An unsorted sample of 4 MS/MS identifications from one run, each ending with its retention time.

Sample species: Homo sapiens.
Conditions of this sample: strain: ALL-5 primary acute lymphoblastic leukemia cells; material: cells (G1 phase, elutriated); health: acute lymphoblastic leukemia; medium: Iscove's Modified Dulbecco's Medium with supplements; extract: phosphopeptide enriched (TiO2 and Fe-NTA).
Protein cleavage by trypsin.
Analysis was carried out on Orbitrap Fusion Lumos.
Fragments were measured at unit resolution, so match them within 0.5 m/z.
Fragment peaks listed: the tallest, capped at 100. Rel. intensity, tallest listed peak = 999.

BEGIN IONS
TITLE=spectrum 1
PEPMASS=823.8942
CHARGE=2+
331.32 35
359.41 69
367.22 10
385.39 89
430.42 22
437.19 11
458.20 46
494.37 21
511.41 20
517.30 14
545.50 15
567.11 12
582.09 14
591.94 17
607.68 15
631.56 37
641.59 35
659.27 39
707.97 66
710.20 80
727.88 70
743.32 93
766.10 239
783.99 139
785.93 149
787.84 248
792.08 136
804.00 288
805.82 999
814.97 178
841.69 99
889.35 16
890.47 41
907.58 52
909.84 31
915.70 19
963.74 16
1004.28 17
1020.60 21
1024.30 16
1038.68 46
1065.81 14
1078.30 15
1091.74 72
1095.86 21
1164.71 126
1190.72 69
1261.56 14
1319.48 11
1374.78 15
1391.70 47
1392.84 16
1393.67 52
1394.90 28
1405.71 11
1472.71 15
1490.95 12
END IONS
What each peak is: 385.39 (y3 +PLR), 841.69 (y7), 359.41 (b1 +[TMT6plex]-E), 458.20 (b2 +V), 659.27 (b4 +SN), 907.58 (b6 +FT), 1038.68 (b7 +M), 1095.86 (b8 +G), 511.41 (y5-H3PO4), 743.32 (y7-H3PO4), 1091.74 (y10-H3PO4), 1190.72 (y11-H3PO4), 641.59 (b4-H2O), 1020.60 (b7-H2O), 1164.71 (b9-H3PO4), 1374.78 (b11-H3PO4), 331.32 (a1), 430.42 (a2), 631.56 (a4), 814.97 (precursor-H2O++)
Proposed sequence: [TMT6plex]-EVSNFTMGS[Phospho]PLR - 99%
Eluted at 29.0 min

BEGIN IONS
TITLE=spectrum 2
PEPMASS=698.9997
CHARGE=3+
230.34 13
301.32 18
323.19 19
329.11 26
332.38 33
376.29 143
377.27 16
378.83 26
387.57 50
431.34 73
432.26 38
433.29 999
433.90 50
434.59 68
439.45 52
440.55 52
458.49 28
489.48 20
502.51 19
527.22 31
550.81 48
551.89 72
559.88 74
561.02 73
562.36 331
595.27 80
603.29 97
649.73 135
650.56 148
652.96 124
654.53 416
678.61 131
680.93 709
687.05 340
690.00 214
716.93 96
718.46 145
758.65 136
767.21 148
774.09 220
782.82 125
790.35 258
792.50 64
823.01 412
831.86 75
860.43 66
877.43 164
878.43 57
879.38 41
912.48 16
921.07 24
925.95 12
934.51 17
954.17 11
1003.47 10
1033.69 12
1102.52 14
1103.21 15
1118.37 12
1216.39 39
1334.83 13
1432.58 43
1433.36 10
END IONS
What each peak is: 376.29 (y1 +K[TMT6plex]), 433.29 (y2 +G), 562.36 (y3 +E), 332.38 (y4++ +T), 792.50 (y5 +E), 790.35 (b6), 877.43 (b7 +S), 934.51 (b8 +G), 1216.39 (b10 +S[Phospho]D), 1432.58 (b12 +SE), 716.93 (b12++), 767.21 (b13++ +T), 831.86 (b14++ +E), 1003.47 (b9-H3PO4), 559.88 (b10-H3PO4++), 603.29 (b11-H3PO4++), 718.46 (b13-H3PO4++), 782.82 (b14-H3PO4++), 823.01 (b14-H2O++), 377.27 (y1 M+1), 878.43 (b7 M+1)
Proposed sequence: [TMT6plex]-ASTTSLSGS[Phospho]DSETEGK[TMT6plex] - 95%
Eluted at 19.8 min

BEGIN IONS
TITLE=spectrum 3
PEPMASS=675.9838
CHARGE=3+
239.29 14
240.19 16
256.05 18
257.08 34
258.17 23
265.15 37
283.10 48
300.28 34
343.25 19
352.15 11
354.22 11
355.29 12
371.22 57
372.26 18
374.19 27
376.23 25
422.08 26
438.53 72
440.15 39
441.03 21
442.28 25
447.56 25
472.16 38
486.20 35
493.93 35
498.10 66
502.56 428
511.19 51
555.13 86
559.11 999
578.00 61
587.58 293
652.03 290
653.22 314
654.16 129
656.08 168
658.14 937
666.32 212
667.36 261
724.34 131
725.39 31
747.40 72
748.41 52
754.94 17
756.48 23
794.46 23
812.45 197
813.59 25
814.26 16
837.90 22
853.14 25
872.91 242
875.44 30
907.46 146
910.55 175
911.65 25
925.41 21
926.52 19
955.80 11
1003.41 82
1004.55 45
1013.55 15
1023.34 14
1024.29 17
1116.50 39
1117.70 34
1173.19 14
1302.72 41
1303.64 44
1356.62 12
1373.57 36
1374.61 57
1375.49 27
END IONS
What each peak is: 283.10 (y2 +S[Phospho]P), 653.22 (y6), 724.34 (y7 +A), 853.14 (y8 +E), 910.55 (y9 +G), 1023.34 (y10 +L), 472.16 (b2 +[TMT6plex]-LE), 747.40 (b4 +FQ), 875.44 (b5 +Q), 1003.41 (b6 +Q), 502.56 (b6++), 1116.50 (b7 +L), 559.11 (b7++), 587.58 (b8++ +G), 1302.72 (b9 +E), 652.03 (b9++), 1373.57 (b10 +A), 872.91 (b14++), 265.15 (y2-H2O), 256.05 (y3-H3PO4), 371.22 (y4-H3PO4), 555.13 (y6-H3PO4), 812.45 (y9-H3PO4), 925.41 (y10-H3PO4), 372.26 (y4-H3PO4 M+1), 654.16 (y6 M+1), 725.39 (y7 M+1), 813.59 (y9-H3PO4 M+1), 911.65 (y9 M+1), 1004.55 (b6 M+1), 1117.70 (b7 M+1)
Proposed sequence: [TMT6plex]-LEFQQQLGEAPSDAS[Phospho]P - 98%
Eluted at 33.8 min

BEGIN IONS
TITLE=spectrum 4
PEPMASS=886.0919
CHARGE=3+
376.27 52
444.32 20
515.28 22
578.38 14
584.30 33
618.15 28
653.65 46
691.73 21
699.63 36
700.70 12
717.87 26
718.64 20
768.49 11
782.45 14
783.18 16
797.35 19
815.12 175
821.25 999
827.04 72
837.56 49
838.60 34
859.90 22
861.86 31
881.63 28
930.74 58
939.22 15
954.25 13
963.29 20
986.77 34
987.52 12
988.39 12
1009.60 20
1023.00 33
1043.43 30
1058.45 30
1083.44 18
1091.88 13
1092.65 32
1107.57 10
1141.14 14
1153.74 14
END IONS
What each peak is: 376.27 (y1 +K[TMT6plex]), 618.15 (y7++), 717.87 (y9++ +EA), 930.74 (y12++ +S[Phospho]EE), 515.28 (b3 +[TMT6plex]-TIA), 881.63 (y12-H3PO4++), 584.30 (b4-H3PO4)
Proposed sequence: [TMT6plex]-TIAS[Phospho]DS[Phospho]EEEAGK[TMT6plex]ELSDK[TMT6plex] - 98%
Eluted at 26.2 min